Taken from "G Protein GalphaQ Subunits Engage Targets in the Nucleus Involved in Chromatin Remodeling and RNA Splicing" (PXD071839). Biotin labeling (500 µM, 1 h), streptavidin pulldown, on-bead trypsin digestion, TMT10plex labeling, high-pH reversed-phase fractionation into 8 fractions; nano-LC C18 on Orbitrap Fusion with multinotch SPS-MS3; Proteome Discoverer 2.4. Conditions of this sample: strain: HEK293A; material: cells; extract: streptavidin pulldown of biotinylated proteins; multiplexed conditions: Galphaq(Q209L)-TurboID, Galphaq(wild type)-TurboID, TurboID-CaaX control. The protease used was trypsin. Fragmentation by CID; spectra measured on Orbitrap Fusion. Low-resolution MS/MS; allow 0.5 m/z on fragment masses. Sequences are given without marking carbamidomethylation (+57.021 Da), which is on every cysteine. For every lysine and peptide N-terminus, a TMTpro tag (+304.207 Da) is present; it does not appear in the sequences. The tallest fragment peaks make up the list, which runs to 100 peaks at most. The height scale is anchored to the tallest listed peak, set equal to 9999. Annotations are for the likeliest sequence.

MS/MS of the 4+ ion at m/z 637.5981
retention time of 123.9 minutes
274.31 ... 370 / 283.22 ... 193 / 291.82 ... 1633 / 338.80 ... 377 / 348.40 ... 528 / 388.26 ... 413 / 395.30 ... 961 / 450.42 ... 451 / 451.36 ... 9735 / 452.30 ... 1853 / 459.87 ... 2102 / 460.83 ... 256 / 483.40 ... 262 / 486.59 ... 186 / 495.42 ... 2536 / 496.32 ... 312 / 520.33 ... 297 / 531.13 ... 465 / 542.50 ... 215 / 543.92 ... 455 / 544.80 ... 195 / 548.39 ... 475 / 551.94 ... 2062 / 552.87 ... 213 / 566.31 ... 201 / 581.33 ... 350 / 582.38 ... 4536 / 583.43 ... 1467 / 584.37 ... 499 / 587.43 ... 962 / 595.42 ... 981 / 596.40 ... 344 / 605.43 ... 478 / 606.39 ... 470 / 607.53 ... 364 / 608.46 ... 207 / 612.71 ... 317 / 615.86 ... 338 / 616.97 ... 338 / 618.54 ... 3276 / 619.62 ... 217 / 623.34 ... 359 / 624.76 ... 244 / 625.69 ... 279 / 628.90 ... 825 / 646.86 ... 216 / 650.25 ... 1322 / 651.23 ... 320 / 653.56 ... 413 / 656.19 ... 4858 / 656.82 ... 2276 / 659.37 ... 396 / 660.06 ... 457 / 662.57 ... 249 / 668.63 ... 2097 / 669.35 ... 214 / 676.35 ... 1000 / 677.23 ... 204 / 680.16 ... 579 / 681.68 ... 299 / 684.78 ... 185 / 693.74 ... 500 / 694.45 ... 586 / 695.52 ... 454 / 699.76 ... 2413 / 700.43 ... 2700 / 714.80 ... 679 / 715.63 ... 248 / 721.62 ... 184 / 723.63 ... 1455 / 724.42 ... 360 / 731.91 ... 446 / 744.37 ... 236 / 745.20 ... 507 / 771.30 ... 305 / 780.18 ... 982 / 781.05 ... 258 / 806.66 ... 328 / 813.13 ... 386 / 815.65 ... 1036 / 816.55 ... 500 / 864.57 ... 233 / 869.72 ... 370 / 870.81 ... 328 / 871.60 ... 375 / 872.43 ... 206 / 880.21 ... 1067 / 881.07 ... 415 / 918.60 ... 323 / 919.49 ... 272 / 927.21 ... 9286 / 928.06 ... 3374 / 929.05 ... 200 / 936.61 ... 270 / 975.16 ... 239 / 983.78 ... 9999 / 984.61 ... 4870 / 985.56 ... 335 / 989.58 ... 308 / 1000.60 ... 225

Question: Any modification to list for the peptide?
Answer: None.

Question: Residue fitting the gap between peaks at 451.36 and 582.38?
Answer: Observed 131.02, residue mass 131.04, matched to methionine (M).

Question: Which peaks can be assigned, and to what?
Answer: 983.78 = b14++; 451.36 = y1+; 927.21 = b13++; 582.38 = y2+; 495.42 = b6++; 459.87 = b5++; 551.94 = b7++; 452.30 = y1+ 13C; 291.82 = y2++; 583.43 = y2+ 13C; 723.63 = y9++; 880.21 = y12++; 815.65 = y11++; 676.35 = b3+; 780.18 = y10++; 595.42 = y7++; 395.30 = b4++; 548.39 = b2+; 989.58 = b6+; 677.23 = b3+ 13C

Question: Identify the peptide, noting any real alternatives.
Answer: DQQLEALQQEHLDLMK [0.99]